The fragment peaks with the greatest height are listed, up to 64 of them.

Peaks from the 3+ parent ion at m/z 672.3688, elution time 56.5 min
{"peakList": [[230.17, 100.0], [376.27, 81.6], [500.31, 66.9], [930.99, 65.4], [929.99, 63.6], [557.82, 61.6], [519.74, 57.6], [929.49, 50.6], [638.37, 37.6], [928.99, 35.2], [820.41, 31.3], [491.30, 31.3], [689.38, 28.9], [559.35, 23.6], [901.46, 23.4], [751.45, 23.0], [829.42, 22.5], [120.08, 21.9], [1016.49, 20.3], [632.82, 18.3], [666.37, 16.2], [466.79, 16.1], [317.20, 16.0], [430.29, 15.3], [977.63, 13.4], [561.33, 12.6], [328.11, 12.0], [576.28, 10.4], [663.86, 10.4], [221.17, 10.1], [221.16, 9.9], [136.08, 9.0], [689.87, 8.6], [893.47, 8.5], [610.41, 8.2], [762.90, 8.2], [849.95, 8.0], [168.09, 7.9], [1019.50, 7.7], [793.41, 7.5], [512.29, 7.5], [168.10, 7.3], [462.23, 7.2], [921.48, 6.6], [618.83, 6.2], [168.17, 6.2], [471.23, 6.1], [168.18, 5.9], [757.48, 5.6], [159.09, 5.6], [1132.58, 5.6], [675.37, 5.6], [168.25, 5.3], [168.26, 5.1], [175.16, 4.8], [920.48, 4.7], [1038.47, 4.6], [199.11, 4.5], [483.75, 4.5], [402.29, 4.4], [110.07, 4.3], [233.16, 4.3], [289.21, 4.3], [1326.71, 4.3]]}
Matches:
  [TMT6plex]-SLMQPDDLILFDK[TMT6plex] + a sodium ion in place of a proton (+21.982 Da) (site open) (confidence 90%)
Neutral mass: 2014.085 Da
Annotated peaks: 376.27 is y1 | 491.30 is y2 | 638.37 is y3 | 751.45 is y4 | 977.63 is y6 | 557.82 is y7²⁺ | 1326.71 is y9 | 663.86 is y9²⁺ | 793.41 is y11²⁺ | 849.95 is y12²⁺ | 317.20 is b1 | 430.29 is b2 | 561.33 is b3 | 689.38 is b4 | 901.46 is b6 | 1038.47 is b7 | 289.21 is a1 | 402.29 is a2 | 666.37 is p-H2O³⁺ | 120.08 is imm(F) | 230.17 is intact tag

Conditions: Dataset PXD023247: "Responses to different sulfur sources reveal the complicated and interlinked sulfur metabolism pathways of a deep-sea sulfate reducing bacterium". The sample was taken from Oceanidesulfovibrio marinus. Sample details: run type: fraction series; strain: CS1; material: cells. Digest: trypsin. Spectra from Q Exactive Plus, fragmentation method HCD.